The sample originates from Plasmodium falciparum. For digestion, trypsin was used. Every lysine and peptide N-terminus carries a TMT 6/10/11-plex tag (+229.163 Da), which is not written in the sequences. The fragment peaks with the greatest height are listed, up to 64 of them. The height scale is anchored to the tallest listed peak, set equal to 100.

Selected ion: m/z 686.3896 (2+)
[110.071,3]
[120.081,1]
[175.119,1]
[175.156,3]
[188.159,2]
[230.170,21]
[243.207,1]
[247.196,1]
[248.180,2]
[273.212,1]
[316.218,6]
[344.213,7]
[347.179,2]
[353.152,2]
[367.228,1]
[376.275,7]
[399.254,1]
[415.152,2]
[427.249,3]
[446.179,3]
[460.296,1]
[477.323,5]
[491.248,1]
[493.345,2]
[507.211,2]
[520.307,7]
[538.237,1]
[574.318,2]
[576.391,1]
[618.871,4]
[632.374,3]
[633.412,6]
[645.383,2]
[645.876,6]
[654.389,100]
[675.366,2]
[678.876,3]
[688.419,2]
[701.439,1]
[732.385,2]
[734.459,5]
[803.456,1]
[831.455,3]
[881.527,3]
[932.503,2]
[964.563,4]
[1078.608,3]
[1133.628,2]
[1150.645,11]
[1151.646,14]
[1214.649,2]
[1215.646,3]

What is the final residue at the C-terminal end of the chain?
Residue: lysine (K).

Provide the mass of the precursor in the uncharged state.
With 1.00728 as the proton mass, (m/z − 1.00728) × 2 = 1370.765 Da.

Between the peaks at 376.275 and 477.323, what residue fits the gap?
Measured gap 101.048 versus residue mass 101.048: a match to threonine (T).

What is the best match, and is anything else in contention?
1. NM(ox)FTGVTK	very strong, 99%

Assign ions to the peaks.
376.275 y1+
477.323 y2+
576.391 y3+
633.412 y4+
734.459 y5+
881.527 y6+
344.213 b1+
491.248 b2+
460.296 y2-NH3+
964.563 y7-CH4SO+
427.249 b2-CH4SO+
574.318 b3-CH4SO+
675.366 b4-CH4SO+
732.385 b5-CH4SO+
831.455 b6-CH4SO+
932.503 b7-CH4SO+
316.218 a1+
654.389 parent-CH4SO++
120.081 immonium F
230.170 whole tag

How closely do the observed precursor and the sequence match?
With a calculated m/z of 686.3890, the error comes to +0.9 ppm.

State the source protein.
60S ribosomal protein L6, putative (PF3D7_1323100, Q8IE85), residues 78 to 85.

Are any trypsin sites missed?
No missed sites.